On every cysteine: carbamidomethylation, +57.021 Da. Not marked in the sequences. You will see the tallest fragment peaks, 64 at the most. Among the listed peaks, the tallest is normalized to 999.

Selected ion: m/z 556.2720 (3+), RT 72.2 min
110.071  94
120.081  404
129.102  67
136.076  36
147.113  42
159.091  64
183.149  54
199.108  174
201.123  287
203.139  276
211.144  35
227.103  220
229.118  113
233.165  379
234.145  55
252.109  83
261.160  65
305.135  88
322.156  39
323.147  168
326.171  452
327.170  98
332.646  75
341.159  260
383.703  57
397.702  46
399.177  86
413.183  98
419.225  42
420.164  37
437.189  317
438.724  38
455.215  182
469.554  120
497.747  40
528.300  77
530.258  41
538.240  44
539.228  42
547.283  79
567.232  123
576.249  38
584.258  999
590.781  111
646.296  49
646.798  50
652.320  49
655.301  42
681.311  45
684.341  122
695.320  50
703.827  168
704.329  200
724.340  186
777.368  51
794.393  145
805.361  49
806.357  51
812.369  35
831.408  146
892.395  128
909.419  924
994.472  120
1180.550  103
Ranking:
#1 LFPEWYFHQNASK [very strong]
Modifications: none | Calculated monoisotopic mass: 1665.7940 Da | Cleavages seen: 11 of 12 | Observed mass: 1665.794 Da
Fragment matches: 110.071: Imm-H, 120.081: Imm-F, 129.102: y1-18, 136.076: Imm-Y, 147.113: y1, 159.091: Imm-W, 233.165: a2, 234.145: y2, 261.160: b2, 413.183: int. PEW, 419.225: y4, 469.554: y11^3, 530.258: y5-17, 547.283: y5, 576.249: int. PEWY, 590.781: y9^2, 646.296: y10-18^2, 646.798: y10-18^2 iso1, 655.301: y10^2, 684.341: y6, 695.320: y11-17^2, 703.827: y11^2, 704.329: y11^2 iso1, 777.368: y12^2, 831.408: y7, 994.472: y8, 1180.550: y9

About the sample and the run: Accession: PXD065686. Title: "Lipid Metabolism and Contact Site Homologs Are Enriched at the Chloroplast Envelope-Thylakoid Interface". Organism(s): Lathyrus oleraceus. Recorded for this sample: material: chloroplast membrane fraction; extract: sucrose gradient membrane fraction, in-gel tryptic digest. For digestion, trypsin was used. Measured on Orbitrap Eclipse.